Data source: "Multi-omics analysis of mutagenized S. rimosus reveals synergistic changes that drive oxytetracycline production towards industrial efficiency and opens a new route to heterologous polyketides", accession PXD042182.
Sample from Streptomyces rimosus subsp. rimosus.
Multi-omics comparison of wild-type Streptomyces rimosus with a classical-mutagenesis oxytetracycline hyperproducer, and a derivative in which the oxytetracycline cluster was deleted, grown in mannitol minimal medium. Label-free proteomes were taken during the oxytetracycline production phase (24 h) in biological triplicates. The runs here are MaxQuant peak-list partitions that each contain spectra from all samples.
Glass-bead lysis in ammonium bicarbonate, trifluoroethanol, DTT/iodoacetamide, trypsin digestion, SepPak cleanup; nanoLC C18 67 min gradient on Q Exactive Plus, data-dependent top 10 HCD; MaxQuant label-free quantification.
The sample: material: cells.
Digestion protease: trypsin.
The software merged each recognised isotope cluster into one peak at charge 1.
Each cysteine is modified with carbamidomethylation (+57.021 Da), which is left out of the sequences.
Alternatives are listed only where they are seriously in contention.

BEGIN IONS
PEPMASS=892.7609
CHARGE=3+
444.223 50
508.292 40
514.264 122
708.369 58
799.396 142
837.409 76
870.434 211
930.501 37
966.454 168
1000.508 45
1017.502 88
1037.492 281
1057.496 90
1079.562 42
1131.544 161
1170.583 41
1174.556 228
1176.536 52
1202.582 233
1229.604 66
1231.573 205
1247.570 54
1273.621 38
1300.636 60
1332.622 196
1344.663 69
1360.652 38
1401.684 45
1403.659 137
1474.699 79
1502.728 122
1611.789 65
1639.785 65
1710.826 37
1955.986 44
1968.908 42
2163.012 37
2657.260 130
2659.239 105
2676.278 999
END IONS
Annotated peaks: 508.292 y4, 708.369 y6, 837.409 y7, 966.454 y8, 1037.492 y9, 1174.556 y10, 1231.573 y11, 1332.622 y12, 1403.659 y13, 1474.699 y14, 2163.012 y21, 514.264 b4, 799.396 b7, 870.434 b8, 1017.502 b9, 1131.544 b10, 1202.582 b11, 1273.621 b12, 1344.663 b13, 1502.728 b15, 1639.785 b16, 1710.826 b17, 1968.908 b19, 1611.789 a16, 2676.278 precursor
Leading candidate: RLEDGLDAFNAAATGHAEEAEFSVR
How sure: 99%
PTMs: none
Calculated mass: 2675.2576 Da
Intensity explained: 81%
Cleavages seen: 15 of 24
From protein: Acetyltransferase (SRIMR7_27680, A0ABY3Z6K4)
Protein positions: 27-51
Organism: Streptomyces rimosus